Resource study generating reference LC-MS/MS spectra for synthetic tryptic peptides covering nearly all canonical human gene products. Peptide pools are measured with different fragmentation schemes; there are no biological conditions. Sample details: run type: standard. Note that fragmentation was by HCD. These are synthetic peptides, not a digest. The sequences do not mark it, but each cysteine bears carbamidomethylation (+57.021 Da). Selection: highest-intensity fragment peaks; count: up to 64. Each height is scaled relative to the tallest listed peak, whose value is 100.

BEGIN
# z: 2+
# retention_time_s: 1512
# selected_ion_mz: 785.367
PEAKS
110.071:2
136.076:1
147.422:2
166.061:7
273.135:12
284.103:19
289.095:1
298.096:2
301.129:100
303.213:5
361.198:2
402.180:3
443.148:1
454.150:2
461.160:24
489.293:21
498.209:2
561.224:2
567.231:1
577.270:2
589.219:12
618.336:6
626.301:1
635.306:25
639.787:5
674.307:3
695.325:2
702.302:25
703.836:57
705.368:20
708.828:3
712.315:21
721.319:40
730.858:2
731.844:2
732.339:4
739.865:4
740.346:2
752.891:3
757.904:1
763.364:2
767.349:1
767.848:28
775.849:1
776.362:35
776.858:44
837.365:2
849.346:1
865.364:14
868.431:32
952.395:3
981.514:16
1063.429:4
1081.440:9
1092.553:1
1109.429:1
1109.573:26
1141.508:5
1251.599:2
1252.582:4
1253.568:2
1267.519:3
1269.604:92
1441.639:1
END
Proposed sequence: YHCQLYSEWRK (confidence 99%)
Elemental formula: C71H100N20O19S
Share of listed intensity explained: 81%
Bond coverage: 10 of 10
Observed mass: 1568.719 Da
Order taken from the database: none
Annotation: y2 at 303.21 | y3 at 489.29 | y4 at 618.34 | y5 at 705.37 | y6 at 868.43 | y7 at 981.51 | y8 at 1109.57 | y9 at 1269.60 | y9++ at 635.31 | y10++ at 703.84 | b2 at 301.13 | b3 at 461.16 | b4 at 589.22 | b5 at 702.30 | b6 at 865.36 | b7 at 952.40 | b8 at 1081.44 | b9 at 1267.52 | b10++ at 712.32 | y8-NH3 at 1092.55 | y9-H2O at 1251.60 | y9-NH3 at 1252.58 | y9-H2O++ at 626.30 | y10-NH3++ at 695.33 | b3-H2O at 443.15 | b8-H2O at 1063.43 | a2 at 273.14 | a4 at 561.22 | a5 at 674.31 | a6 at 837.37 | precursor-H2O++ at 776.36 | precursor-NH3++ at 776.86 | internal-CQ at 289.10 | internal-HC at 298.10 | internal-CQL at 402.18 | immonium H at 110.07 | immonium Y at 136.08